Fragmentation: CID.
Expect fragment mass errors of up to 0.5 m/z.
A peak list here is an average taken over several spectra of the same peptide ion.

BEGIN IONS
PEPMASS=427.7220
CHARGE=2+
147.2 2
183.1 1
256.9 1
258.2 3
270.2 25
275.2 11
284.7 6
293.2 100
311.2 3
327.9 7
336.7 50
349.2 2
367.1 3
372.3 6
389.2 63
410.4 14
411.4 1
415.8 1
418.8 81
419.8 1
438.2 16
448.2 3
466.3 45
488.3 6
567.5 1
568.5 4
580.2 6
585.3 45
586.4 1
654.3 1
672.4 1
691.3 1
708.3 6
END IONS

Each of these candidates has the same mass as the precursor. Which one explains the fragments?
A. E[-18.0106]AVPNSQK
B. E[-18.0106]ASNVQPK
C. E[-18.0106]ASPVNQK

Candidate C: E[-18.0106]ASPVNQK. Ion matches (b and y): 8 for A, 9 for B and 15 for C.

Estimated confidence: 99%
Matched peaks: y5^2+ (293.2), prec-H2O^2+ (418.8), y3 (389.2), y6^2+ (336.7), b5 (466.3), y5 (585.3), b3 (270.2), a5 (438.2), y2 (275.2), b6 (580.2), y4 (488.3), b7 (708.3), y2-NH3 (258.2), b4 (367.1), b5-H2O (448.2), b4-H2O (349.2), b2 (183.1), y5 isotope (586.4)